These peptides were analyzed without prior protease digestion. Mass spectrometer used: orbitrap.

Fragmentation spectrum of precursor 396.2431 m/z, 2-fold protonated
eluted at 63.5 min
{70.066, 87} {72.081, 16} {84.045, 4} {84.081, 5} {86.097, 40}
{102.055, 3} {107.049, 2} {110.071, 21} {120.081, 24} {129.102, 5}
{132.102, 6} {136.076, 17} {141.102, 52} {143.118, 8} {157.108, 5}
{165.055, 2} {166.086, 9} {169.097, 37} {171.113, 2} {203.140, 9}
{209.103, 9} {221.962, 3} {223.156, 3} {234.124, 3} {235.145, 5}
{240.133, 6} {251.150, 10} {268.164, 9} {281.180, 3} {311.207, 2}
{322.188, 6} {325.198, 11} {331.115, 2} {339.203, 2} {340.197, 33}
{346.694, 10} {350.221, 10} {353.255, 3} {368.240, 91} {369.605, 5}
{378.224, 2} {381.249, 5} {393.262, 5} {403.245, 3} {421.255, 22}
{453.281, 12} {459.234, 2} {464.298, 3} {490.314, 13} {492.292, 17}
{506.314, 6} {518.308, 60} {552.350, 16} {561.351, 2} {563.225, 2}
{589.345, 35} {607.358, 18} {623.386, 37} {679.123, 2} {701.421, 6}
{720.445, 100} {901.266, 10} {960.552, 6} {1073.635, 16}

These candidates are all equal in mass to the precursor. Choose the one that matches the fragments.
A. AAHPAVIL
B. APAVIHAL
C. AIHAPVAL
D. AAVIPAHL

Best fit: B
The matched b and y ions number 2 for A, 11 for B, 6 for C and 3 for D.

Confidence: 99%
Peak identities:
m/z 70.066: imm(P)
m/z 72.081: imm(V)
m/z 86.097: imm(L/I)
m/z 110.071: imm(H)
m/z 132.102: y1
m/z 141.102: a2
m/z 143.118: internal AV-CO
m/z 169.097: b2
m/z 171.113: internal AV
m/z 203.140: y2
m/z 209.103: internal HA
m/z 223.156: internal IH-CO
m/z 240.133: b3
m/z 251.150: internal IH
m/z 268.164: internal PAV
m/z 311.207: a4
m/z 322.188: y3-H2O
m/z 339.203: b4
m/z 340.197: y3
m/z 350.221: internal VIH
m/z 381.249: internal PAVI
m/z 421.255: internal AVIH
m/z 453.281: y4
m/z 518.308: internal PAVIH
m/z 552.350: y5
m/z 561.351: a6
m/z 589.345: b6
m/z 623.386: y6
m/z 720.445: y7